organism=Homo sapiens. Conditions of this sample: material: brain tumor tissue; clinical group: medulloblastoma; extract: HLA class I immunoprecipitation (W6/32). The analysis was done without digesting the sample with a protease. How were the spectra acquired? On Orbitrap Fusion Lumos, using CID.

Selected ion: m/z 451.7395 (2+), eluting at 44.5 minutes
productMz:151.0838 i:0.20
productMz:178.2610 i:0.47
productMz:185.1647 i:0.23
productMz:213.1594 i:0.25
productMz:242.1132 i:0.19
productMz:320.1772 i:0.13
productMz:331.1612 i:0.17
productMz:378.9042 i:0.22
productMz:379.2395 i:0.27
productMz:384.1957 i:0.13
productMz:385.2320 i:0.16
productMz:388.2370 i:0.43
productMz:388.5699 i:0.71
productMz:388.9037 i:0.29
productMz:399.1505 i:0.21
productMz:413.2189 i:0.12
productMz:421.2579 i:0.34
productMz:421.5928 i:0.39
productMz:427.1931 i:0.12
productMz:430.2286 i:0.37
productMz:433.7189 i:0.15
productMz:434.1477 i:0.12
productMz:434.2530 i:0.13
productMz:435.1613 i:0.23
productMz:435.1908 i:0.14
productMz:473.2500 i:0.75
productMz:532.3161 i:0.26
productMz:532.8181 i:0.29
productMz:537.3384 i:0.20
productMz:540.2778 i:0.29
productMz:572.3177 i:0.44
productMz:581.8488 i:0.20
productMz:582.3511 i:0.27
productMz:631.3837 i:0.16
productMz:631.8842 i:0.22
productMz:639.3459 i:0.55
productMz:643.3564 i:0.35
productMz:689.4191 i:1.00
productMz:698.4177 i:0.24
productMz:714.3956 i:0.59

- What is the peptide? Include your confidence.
  STAAVFHAV
Est. probability: 99%

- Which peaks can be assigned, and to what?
  242.1132 -> b(3)-H2O | 331.1612 -> b(4) | 384.1957 -> b(8)-H2O²⁺ | 430.2286 -> b(5) | 473.2500 -> y(4) | 572.3177 -> y(5) | 643.3564 -> y(6) | 714.3956 -> y(7)

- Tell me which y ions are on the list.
  y4, y5, y6 and y7.

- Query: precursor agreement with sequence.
  -1.5 ppm, based on a calculated m/z of 451.7402.